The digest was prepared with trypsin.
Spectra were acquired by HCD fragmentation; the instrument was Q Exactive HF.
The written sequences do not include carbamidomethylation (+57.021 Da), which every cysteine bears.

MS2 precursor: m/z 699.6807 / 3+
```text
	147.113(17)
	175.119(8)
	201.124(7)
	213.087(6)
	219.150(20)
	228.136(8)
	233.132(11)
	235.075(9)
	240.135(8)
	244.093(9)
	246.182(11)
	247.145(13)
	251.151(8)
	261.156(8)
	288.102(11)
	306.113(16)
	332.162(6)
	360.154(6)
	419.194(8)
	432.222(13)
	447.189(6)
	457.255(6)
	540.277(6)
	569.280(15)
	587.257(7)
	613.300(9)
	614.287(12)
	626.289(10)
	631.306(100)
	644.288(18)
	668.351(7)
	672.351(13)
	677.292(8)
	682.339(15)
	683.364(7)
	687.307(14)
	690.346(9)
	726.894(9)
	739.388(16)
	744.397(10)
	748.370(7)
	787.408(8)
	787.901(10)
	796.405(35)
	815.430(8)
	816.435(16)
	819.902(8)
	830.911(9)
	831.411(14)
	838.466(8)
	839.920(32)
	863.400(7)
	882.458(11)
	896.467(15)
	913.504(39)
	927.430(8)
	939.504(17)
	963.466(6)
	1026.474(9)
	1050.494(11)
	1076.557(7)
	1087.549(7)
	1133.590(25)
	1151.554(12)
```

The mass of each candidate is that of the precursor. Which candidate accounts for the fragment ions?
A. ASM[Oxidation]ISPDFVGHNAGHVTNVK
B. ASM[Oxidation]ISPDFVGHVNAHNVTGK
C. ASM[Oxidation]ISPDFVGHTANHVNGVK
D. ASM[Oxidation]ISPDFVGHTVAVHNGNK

Option D.

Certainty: 90%
Assigned peaks: 147.113: y1 | 261.156: y2 | 288.102: b3-18 | 306.113: b3 | 360.154: internal PDF | 419.194: b4 | 432.222: y4 | 447.189: internal SPDF | 569.280: y5 | 668.351: y6 | 739.388: y7 | 787.408: y15-18(2+) | 787.901: y15-17(2+) | 796.405: y15(2+) | 830.911: y16-18(2+) | 831.411: y16-17(2+) | 838.466: y8 | 839.920: y16(2+) | 896.467: y17(2+) | 939.504: y9 | 1076.557: y10 | 1133.590: y11